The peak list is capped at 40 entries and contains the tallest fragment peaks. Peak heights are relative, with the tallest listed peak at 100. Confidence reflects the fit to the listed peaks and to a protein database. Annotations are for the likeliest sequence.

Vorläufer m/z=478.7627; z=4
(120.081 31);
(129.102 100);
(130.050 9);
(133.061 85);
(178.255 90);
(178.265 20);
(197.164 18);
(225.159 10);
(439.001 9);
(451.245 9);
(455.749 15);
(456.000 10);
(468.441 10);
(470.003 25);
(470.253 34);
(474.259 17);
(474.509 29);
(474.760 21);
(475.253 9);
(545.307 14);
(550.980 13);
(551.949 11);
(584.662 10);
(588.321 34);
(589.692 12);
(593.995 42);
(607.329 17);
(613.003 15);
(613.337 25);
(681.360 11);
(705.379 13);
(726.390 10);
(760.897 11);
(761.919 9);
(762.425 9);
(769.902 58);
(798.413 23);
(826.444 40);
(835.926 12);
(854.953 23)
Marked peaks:
y(2) +GG 133.061
y(16)^2 835.926
b(15)^3 550.980
b(16)^3 +E 593.995
b(17)^3 +G 613.003
y(13)-H2O^2 681.360
b(2)-NH3 225.159
parent-H2O^4 474.259
parent-NH3^4 474.509
imm F 120.081
parent-NH3^4 iso1 474.760
b(17)^3 iso1 613.337
Putative IDs:
- KLSGFSFKKNKKEAGEGG	60%
- none of these	40%
Measured neutral mass: 1911.022 Da

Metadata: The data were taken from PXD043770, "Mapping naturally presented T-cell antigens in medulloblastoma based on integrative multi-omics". The material is from Homo sapiens. The sample: material: brain tumor tissue; clinical group: medulloblastoma; extract: HLA class II immunoprecipitation (Tü39 and L243). The experiment did not involve protease digestion of the sample. Run on Orbitrap Fusion Lumos, fragmented with HCD.